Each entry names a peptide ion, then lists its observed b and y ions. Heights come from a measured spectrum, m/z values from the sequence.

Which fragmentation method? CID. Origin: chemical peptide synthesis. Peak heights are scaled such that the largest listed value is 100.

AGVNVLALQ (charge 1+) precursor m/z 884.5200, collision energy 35
738.451|100 = b8
625.367|41 = b7
554.330|16 = b6
444.282|6 = y4
756.461|6 = y7
441.246|5 = b5
543.350|4 = y5
657.393|4 = y6
813.483|2 = y8

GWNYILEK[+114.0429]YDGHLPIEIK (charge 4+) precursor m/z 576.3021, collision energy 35
687.033|100 = y16^3+
556.970|24 = y13^3+
649.019|18 = y15^3+
244.108|8 = b2
594.665|7 = y14^3+
519.275|6 = y12^3+
778.409|6 = y12^2+
453.774|5 = y8^2+
476.261|5 = y11^3+
681.671|5 = b16^3+
834.951|5 = y13^2+
891.493|5 = y14^2+
713.888|4 = y11^2+
592.819|3 = y10^2+
599.376|3 = y5
634.298|3 = b5
260.197|2 = y2
511.287|2 = y9^2+
521.214|2 = b4
559.785|2 = b8^2+
747.382|2 = b6
900.939|2 = b14^2+
358.151|1 = b3
698.830|1 = b10^2+
749.060|1 = y17^3+

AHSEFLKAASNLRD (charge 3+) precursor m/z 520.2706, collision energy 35
675.342|100 = y6
746.379|29 = y7
209.103|19 = b2
604.305|19 = y5
685.330|14 = b6
632.338|13 = y11^2+
442.735|11 = b8^2+
437.741|10 = y8^2+
567.817|9 = y10^2+
478.253|7 = b9^2+
425.178|5 = b4
494.283|5 = y9^2+
713.383|5 = b13^2+
403.230|4 = y3
407.216|4 = b7^2+
572.246|4 = b5
813.425|4 = b7
874.474|4 = y8
373.693|3 = y7^2+
296.135|2 = b3
744.384|2 = y13^2+
290.146|1 = y2

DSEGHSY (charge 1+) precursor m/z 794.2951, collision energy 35
613.221|100 = b6
526.189|78 = b5
679.268|33 = y6
406.172|16 = y3
463.194|14 = y4
592.236|10 = y5

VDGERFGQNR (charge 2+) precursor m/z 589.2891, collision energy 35
482.241|100 = y8^2+
389.209|9 = y6^2+
474.242|5 = y4
621.310|5 = y5
557.268|3 = b5
1003.459|2 = b9
381.182|1 = b7^2+
539.755|1 = y9^2+
761.358|1 = b7
889.416|1 = b8

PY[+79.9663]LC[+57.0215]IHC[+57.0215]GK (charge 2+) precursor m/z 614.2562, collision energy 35
565.730|100 = y8^2+
887.423|83 = y7
864.347|75 = b6
501.224|71 = y4
341.090|68 = b2
364.165|65 = y3
774.339|47 = y6
454.174|45 = b3
512.693|36 = b7^2+
541.203|36 = b8^2+
727.288|34 = b5
432.677|23 = b6^2+
1024.378|20 = b7
1130.452|9 = y8
204.134|6 = y2
1081.400|6 = b8
251.116|3 = y4^2+
444.215|2 = y7^2+
387.673|1 = y6^2+